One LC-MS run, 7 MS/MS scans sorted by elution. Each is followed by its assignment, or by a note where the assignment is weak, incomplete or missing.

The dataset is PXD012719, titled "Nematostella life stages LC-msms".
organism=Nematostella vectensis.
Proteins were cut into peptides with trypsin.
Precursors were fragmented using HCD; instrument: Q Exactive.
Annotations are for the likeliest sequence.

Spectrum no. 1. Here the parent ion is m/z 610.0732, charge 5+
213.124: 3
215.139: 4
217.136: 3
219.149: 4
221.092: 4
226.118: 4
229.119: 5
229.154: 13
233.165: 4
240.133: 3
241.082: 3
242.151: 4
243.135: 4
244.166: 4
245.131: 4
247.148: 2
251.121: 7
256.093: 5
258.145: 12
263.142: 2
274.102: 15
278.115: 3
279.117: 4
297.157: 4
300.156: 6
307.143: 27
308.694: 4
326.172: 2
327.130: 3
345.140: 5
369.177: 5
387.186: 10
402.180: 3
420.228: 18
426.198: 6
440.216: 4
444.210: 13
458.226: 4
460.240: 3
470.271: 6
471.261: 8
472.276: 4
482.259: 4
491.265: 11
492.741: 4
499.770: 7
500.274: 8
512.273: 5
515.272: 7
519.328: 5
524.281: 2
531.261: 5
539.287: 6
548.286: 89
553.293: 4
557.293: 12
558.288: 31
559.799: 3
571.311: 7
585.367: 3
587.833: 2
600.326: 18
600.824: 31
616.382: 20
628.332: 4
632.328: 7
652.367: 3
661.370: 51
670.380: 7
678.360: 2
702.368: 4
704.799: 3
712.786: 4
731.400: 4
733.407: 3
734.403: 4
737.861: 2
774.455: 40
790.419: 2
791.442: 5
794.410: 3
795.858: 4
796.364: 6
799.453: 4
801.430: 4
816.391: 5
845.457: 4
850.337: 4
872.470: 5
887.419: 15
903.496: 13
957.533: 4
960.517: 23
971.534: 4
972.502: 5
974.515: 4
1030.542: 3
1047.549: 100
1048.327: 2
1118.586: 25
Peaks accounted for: y4 519.33; y5 +P 616.38; y5++ 308.69; y12++ 737.86; b2 +MF 279.12; b15++ 850.34; b13-H2O++ 712.79; a2 251.12
Proposed peptides:
* MFISDHEGHDN(deam)GTQEVEEEGWPPFKK with an M+2 precursor [35%]
* anything else [65%]
Neutral mass: 3045.330 Da (M+2 peak)

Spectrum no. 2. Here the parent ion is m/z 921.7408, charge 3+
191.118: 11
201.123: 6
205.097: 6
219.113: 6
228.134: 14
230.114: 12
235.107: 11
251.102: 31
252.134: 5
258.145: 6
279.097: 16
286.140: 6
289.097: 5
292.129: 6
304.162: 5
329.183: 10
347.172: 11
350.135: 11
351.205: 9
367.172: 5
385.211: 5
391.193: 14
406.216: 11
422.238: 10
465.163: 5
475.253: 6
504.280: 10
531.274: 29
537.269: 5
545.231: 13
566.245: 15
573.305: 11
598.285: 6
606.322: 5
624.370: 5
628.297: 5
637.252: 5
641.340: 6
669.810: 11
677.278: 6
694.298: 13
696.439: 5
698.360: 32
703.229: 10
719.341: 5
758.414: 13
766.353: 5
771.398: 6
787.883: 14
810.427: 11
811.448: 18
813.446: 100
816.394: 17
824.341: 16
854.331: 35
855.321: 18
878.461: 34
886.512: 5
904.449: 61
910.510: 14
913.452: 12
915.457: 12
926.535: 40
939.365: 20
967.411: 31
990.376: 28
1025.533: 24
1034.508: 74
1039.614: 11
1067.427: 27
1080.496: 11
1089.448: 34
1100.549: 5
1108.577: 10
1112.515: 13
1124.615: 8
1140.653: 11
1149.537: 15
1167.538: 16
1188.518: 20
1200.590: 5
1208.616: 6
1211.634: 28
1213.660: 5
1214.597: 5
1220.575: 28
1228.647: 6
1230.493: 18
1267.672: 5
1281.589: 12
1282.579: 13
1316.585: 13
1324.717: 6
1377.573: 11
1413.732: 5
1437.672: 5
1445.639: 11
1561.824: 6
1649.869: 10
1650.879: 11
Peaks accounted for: y3 +MQK 406.22; y4 +C(cam) 566.25; y5 +Q 694.30; y6 +C(cam) 854.33; y7 +L 967.41; y8 +L 1080.50; y9 +S 1167.54; y10 +N(deam) 1282.58; y11 +Y 1445.64; b2 +TQ 230.11; b3 +H 367.17; b8 990.38; b9 +V 1089.45; b9++ 545.23; b10 +V 1188.52; b11 +Q 1316.59; y2-NH3 258.15; y5-NH3 677.28; y9-H2O 1149.54
Proposed peptides:
* TQHYDETDVVQYN(deam)SLLC(cam)QC(cam)MQK with an M+2 precursor [60%]
* TQHYDETDVVQYNSLLC(cam)QC(cam)MQK with an M+3 precursor [30%]
A deamidated peptide is hard to tell from a heavier isotope of the unmodified one.
Neutral mass: 2762.201 Da (M+2 peak)

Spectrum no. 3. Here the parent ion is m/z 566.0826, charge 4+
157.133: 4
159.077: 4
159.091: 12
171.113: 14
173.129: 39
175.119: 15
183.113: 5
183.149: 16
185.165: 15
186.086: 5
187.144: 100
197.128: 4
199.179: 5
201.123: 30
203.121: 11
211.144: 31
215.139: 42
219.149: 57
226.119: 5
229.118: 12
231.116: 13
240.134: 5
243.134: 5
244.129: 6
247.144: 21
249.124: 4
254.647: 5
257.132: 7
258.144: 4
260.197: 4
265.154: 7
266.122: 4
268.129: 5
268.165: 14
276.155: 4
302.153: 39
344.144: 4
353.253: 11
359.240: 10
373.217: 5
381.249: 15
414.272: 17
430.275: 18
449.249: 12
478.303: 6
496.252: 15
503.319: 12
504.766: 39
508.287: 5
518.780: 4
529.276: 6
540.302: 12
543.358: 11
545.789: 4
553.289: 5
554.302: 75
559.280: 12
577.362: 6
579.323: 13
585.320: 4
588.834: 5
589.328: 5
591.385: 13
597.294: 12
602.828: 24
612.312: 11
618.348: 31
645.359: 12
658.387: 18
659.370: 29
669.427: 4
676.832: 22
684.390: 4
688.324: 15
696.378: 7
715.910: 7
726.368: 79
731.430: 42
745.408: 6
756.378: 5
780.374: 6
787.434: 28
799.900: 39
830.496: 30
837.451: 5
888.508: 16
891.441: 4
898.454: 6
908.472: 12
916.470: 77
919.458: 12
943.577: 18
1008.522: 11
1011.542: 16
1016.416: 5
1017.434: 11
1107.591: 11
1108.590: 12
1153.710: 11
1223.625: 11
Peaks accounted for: y2 +IK 260.20; y4 +DK 503.32; y5 +D 618.35; y6 +I 731.43; y7 +V 830.50; y8 +L 943.58; y10 +PL 1153.71; y10++ 577.36; b2 +KE 258.14; b4 +LH 508.29; b4++ 254.65; b5 +A 579.32; b9 1008.52; b9++ 504.77; b10 +V 1107.59; b10++ 554.30; b11++ +P 602.83; b12++ +L 659.37; b13++ +L 715.91; b2-H2O 240.13; b9-NH3++ 496.25; b10-NH3++ 545.79; int IDD 344.14; int PFGQV 529.28; b10 isotope 1108.59
Proposed peptides:
* KELHAPFGQVPLLVIDDKIK with an M+1 precursor [99%]
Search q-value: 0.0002 | Neutral mass: 2260.301 Da (M+1 peak)

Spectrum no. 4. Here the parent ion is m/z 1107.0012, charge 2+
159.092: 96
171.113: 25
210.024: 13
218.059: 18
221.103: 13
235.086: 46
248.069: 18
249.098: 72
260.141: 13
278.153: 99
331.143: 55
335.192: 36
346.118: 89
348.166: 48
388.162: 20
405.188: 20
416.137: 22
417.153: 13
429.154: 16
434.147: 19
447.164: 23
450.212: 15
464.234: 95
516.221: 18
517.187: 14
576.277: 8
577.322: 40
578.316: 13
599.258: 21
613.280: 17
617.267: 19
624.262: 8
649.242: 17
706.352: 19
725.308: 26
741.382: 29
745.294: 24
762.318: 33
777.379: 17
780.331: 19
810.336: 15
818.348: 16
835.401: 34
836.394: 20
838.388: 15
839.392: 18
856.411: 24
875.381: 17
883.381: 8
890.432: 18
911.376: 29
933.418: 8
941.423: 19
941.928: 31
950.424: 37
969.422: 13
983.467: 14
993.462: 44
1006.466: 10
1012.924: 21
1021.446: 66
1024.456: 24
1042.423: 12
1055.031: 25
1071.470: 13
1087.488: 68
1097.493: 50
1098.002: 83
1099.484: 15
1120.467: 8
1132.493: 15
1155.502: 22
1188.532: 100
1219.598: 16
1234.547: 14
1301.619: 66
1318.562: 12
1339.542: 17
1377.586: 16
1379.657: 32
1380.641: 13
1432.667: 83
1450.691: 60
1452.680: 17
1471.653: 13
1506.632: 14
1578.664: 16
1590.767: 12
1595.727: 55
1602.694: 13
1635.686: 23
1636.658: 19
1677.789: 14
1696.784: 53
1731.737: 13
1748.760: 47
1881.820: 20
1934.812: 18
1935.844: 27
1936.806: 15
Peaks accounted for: y2 +MK 278.15; y3 +W 464.23; y4 +L 577.32; y5 +E 706.35; y6 +E 835.40; y7 +D 950.42; y8 +H 1087.49; y9 +T 1188.53; y10 +L 1301.62; y11 +M 1432.67; y12 +Y 1595.73; y13 +T 1696.78; y15 +GQ 1881.82; y15++ 941.42; y16++ +C(cam) 1021.45; b2 +AV 171.11; b3 +C(cam) 331.14; b4 +G 388.16; b5 +Q 516.22; b6 +T 617.27; b7 +Y 780.33; b8 +M 911.38; b9 +L 1024.46; b12 +THD 1377.59; b13 +E 1506.63; b14 +E 1635.69; b14++ 818.35; b15 +L 1748.76; b16 +W 1934.81; y2-H2O 260.14; y7-NH3 933.42; y16-NH3++ 1012.92; b6-H2O 599.26; b7-H2O 762.32; b9-H2O 1006.47; b13-NH3++ 745.29; b15-NH3 1731.74; a8 883.38; precursor-H2O++ 1097.49; precursor-NH3++ 1098.00; int C(cam)G 218.06; int C(cam)GQ 346.12; int C(cam)GQT 447.16; imm(W) 159.09; y15++ isotope 941.93
Proposed peptides:
* AVC(cam)GQTYMLTHDEELWMK with an M+1 precursor [99%]
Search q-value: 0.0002 | Neutral mass: 2211.988 Da (M+1 peak)

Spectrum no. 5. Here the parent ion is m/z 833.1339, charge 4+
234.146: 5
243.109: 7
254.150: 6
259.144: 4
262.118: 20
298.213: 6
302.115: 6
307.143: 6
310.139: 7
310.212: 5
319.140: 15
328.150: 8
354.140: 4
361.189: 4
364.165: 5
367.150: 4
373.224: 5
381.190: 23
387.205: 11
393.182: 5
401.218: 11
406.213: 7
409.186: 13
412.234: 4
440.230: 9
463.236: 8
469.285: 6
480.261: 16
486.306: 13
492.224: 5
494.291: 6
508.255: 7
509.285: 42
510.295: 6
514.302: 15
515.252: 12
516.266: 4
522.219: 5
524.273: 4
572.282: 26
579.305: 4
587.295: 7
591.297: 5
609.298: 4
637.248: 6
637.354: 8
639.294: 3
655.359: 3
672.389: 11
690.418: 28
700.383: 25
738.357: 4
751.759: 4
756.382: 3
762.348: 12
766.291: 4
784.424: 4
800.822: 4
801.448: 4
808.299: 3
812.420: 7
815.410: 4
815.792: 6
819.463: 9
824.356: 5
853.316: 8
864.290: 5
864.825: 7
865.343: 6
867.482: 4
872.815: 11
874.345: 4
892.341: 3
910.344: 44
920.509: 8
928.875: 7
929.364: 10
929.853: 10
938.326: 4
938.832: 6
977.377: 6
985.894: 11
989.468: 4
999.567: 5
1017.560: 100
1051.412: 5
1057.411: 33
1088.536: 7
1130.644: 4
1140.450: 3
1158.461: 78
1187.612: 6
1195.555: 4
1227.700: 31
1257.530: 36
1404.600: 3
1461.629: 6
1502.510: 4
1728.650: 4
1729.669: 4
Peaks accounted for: y2 +SK 234.15; y6 690.42; y7 +E 819.46; y8 +T 920.51; y9 +P 1017.56; y9++ 509.29; y10 +I 1130.64; y11 +P 1227.70; b3 +IIC(cam) 387.21; b15++ 928.88; b16++ +N 985.89; b17++ +M 1051.41; y7-H2O 801.45; b16-NH3++ 977.38; int PTE-H2O 310.14; int PVI 310.21; int PTE 328.15; int PTEPV 524.27; int PTEPVI 637.35
Proposed peptides:
* IIC(cam)TGMNYADHC(cam)YEQNMPIPTEPVIFSK with an M+1 precursor [80%]
* IIC(cam)TGMN(deam)YADHC(cam)YEQNMPIPTEPVIFSK [5%]
A deamidated peptide is hard to tell from a heavier isotope of the unmodified one.
Neutral mass: 3328.506 Da (M+1 peak)

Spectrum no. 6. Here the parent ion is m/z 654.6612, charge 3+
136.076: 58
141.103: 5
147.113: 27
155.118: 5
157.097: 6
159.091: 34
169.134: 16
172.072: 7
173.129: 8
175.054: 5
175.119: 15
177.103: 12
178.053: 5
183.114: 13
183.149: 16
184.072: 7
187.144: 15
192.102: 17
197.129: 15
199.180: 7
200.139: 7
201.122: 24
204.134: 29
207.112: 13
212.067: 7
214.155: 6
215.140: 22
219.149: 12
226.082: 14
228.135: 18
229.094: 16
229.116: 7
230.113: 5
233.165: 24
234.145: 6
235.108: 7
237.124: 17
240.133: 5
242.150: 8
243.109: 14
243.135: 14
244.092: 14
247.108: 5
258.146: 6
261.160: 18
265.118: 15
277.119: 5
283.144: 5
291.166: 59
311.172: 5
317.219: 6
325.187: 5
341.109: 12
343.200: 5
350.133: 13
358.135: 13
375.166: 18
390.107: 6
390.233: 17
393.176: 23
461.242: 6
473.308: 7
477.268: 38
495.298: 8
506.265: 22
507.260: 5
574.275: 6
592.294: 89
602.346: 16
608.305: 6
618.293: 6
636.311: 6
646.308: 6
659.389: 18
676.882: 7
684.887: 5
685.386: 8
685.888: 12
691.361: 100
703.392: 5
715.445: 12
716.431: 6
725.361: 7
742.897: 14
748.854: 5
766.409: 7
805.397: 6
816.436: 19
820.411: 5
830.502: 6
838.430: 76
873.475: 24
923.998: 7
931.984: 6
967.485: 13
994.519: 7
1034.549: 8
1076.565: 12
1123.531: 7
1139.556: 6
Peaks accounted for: y1 +K 147.11; y2 +G 204.13; y3 +S 291.17; y4 +V 390.23; y5 +S 477.27; y6 +D 592.29; y7 +V 691.36; y8 +F 838.43; b2 +YT 265.12; b3 +Q 393.18; b4 +L 506.27; b6 +FI 766.41; y12-NH3++ 646.31; b2-H2O 247.11; b3-H2O 375.17; a2 237.12; int IN-CO 200.14; int QL-CO 214.16; int NE-H2O 226.08; int IN 228.14; int NN 229.09; int TQ 230.11; int LF-CO 233.17; int QL 242.15; int NE 244.09; int LF 261.16; int EF 277.12; int TQL-H2O 325.19; int TQL 343.20; int NNE 358.14; imm(Y) 136.08
Proposed peptides:
* YTQLFINNEFVDSVSGK with an M+1 precursor [99%]
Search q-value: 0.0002 | Neutral mass: 1960.962 Da (M+1 peak)

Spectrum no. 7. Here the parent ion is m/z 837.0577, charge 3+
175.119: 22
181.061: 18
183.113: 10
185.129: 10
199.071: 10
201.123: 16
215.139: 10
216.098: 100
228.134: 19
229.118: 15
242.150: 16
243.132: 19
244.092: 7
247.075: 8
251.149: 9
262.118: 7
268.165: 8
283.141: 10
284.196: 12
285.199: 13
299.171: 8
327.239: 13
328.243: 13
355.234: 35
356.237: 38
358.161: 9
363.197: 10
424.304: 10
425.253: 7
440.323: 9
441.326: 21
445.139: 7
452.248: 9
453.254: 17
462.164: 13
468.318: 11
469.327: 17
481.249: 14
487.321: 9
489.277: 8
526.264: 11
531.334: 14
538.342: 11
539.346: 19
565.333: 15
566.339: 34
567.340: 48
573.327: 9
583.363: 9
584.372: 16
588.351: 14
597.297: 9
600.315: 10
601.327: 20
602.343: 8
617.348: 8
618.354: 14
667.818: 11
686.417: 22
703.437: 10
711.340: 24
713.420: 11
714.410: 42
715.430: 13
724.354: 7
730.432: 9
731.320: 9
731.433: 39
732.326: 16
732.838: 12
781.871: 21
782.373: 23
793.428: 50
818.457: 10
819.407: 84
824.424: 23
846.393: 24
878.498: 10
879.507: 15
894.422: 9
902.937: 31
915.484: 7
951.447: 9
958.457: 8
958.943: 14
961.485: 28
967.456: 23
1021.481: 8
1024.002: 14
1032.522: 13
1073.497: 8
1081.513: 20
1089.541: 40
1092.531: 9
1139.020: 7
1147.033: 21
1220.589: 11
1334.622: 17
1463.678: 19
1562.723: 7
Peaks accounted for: y1 +R 175.12; y3 +TS 363.20; y4 +Y 526.26; y5 +A 597.30; y6 +N 711.34; y7 +L 824.42; y8 +H 961.49; y8++ 481.25; y9 +A 1032.52; y10 +G 1089.54; y11 +M 1220.59; y12 +N 1334.62; y12++ 667.82; y13 +E 1463.68; y14 +V 1562.72; y14++ 781.87; y15++ +E 846.39; y16++ +L 902.94; y17++ +E 967.46; y18++ +L 1024.00; y19++ +D 1081.51; y20++ +M 1147.03; b2 +SQ 216.10; b4 +MD 462.16; b19++ 1073.50; y16-NH3++ 894.42; y17-H2O++ 958.46; y17-NH3++ 958.94; b2-NH3 199.07; b4-NH3 445.14; int LNA 299.17; int DLE 358.16; y14++ isotope 782.37
Proposed peptides:
* SQMDLELEVENMGAHLNAYTSR with an M+1 precursor [99%]
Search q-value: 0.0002 | Neutral mass: 2508.151 Da (M+1 peak)